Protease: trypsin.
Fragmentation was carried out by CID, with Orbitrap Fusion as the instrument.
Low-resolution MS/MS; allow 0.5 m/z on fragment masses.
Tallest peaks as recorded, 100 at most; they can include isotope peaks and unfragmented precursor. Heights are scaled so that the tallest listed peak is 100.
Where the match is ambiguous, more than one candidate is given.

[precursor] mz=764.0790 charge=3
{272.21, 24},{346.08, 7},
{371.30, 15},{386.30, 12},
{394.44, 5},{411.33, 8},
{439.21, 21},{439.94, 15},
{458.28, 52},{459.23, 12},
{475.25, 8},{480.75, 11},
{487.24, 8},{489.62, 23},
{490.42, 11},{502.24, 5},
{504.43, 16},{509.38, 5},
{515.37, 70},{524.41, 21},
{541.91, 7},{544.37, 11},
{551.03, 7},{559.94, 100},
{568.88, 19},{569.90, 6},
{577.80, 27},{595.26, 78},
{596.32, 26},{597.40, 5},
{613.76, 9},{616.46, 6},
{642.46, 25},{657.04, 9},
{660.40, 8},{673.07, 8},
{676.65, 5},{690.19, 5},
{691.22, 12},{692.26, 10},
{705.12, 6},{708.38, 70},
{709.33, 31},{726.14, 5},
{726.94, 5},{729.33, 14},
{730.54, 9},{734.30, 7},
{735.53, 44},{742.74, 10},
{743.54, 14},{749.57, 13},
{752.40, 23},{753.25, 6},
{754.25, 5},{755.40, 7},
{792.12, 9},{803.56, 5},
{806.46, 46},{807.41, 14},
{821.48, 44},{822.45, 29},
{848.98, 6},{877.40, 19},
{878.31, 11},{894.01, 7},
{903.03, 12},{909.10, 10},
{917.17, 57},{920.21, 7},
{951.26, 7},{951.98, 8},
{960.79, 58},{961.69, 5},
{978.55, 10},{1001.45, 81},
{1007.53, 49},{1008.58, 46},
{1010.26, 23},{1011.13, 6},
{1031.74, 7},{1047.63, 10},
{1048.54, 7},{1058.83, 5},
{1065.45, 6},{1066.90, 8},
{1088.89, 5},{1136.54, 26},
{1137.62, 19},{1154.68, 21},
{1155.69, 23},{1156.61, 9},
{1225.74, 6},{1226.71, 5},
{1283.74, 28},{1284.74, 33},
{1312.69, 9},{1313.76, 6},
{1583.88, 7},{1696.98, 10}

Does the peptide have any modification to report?
Yes; a TMT 6/10/11-plex tag on the N-terminus.

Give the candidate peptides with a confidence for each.
[TMT6plex]-GVTGFDATSAFWILHSVPR
Assignment confidence: firm
Alternative assignments: -

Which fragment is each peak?
272.21,y2
371.30,y3
458.28,y4
595.26,y5
708.38,y6
821.48,y7
411.33,y7++
1007.53,y8
504.43,y8++
1154.68,y9
577.80,y9++
1225.74,y10
613.76,y10++
1312.69,y11
657.04,y11++
742.74,y13++
386.30,b2
487.24,b3
544.37,b4
806.46,b6
877.40,b7
439.21,b7++
978.55,b8
1065.45,b9
1136.54,b10
1283.74,b11
642.46,b11++
735.53,b12++
792.12,b13++
917.17,b15++
960.79,b16++
1010.26,b17++
1058.83,b18++
803.56,y7-H2O
524.41,b9-H2O++
559.94,b10-H2O++
568.88,b10++ or y9-H2O++
459.23,y4 iso1
596.32,y5 iso1
709.33,y6 iso1
807.41,b6 iso1
822.45,y7 iso1
878.31,b7 iso1
1137.62,b10 iso1
1226.71,y10 iso1
1313.76,y11 iso1

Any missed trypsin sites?
There are none.

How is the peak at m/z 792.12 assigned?
Peak at m/z 792.12, assigned b13++: the first 13 residues (GVTGFDATSAFWI), charge 2+.